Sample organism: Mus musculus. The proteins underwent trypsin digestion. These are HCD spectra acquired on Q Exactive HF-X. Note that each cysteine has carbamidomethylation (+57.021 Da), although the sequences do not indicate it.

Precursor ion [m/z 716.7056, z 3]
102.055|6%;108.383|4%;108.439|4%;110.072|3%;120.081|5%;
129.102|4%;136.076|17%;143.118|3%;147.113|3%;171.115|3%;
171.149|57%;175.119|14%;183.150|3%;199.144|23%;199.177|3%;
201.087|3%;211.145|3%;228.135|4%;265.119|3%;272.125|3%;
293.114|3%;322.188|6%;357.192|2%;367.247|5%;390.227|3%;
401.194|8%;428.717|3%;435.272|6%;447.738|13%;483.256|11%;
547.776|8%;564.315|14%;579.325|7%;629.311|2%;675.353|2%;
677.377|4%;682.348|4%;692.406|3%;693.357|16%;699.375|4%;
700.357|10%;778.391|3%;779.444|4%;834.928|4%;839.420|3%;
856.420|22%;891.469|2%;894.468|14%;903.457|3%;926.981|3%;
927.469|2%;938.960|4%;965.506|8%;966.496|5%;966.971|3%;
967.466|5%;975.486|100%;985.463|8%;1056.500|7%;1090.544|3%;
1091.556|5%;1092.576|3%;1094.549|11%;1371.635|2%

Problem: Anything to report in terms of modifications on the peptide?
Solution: Modifications to report: none.

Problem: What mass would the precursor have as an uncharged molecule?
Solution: In daltons, 2147.095, from (m/z − 1.00728) × 3.

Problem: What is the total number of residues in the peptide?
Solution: 18 residues long.

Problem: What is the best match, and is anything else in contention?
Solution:
- VVPIRPDLSDAEYEELFR | 0.99

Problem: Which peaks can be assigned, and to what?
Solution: 175.119 y1 | 322.188 y2 | 435.272 y3 | 564.315 y4 | 693.357 y5 | 856.420 y6 | 428.717 y6^2 | 985.463 y7 | 1056.500 y8 | 1371.635 y11 | 975.486 y16^2 | 199.144 b2 | 675.353 y5-H2O | 966.971 y16-NH3^2 | 171.149 a2 | 183.150 int. PI-CO | 201.087 int. AE | 211.145 int. PI | 265.119 int. EY-CO | 293.114 int. EY | 367.247 int. PIR | 579.325 int. PIRPD | 692.406 int. PIRPDL | 102.055 immonium E | 120.081 immonium F | 136.076 immonium Y | 967.466 y16-NH3^2 iso1

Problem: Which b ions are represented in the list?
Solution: b2.